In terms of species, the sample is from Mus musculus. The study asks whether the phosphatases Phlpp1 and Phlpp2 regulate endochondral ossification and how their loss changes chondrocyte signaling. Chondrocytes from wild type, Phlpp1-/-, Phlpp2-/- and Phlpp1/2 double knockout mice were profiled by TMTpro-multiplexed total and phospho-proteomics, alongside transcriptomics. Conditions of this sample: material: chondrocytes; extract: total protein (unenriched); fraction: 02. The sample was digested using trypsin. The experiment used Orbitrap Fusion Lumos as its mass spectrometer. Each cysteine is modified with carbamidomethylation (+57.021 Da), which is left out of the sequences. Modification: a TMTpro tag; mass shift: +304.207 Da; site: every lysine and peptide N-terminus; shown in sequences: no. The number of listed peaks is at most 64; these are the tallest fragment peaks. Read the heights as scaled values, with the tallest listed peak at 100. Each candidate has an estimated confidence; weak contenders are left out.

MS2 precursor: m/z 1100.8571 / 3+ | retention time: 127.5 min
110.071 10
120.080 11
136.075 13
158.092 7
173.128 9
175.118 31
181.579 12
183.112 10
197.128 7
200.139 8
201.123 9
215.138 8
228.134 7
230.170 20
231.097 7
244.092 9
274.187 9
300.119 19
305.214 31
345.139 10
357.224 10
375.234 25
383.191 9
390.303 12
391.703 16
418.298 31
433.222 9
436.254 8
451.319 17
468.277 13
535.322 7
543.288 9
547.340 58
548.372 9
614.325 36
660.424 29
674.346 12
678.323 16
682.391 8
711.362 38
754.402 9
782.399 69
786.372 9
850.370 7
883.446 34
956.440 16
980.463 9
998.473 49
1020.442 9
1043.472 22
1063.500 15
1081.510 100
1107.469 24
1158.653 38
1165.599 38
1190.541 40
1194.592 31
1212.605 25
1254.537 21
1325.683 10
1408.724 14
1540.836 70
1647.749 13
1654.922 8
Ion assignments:
- 175.118: y1 +R
- 274.187: y2 +V
- 678.323: y6
- 850.370: y8 +GD
- 468.277: b1 +Y
- 711.362: b3 +DQ
- 782.399: b4 +A
- 883.446: b5 +T
- 998.473: b6 +D
- 1212.605: b8 +TI
- 1325.683: b9 +L
- 158.092: y1-NH3
- 357.224: y3-CH4SO
- 543.288: y5-CH4SO
- 614.325: y6-CH4SO
- 786.372: y8-CH4SO
- 1020.442: y10-CH4SO
- 1107.469: y11-CH4SO
- 1254.537: y12-CH4SO
- 980.463: b6-H2O
- 1081.510: b7-H2O
- 1194.592: b8-H2O
- 1408.724: b10-H2O
- 754.402: a4
- 244.092: GDA internal
- 345.139: TEN internal
- 120.080: immonium F
- 136.075: immonium Y
- 305.214: tag ion
Best match: YDQATDTILTVTENIFSSM(+15.99)GDAGEM(+15.99)VR
Assignment confidence: probable
Other candidates: -
PTMs: oxidation on M19 and oxidation on M25 | Molecular formula: C133[13C]7H223N33[15N]2O52S2 | Theoretical neutral mass: 3299.5498 Da | Mass error: -0.1 ppm | Explained intensity: 51% | Cleavages seen: 11 of 26 | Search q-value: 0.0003 | From protein: Talin-1 (Tln1, P26039) | Location: 798-824 | Observed mass: 3299.549 Da | Order not shown by the fragments: D2-Q3, T7-I8, T10-M19, G20-D21, A22-M25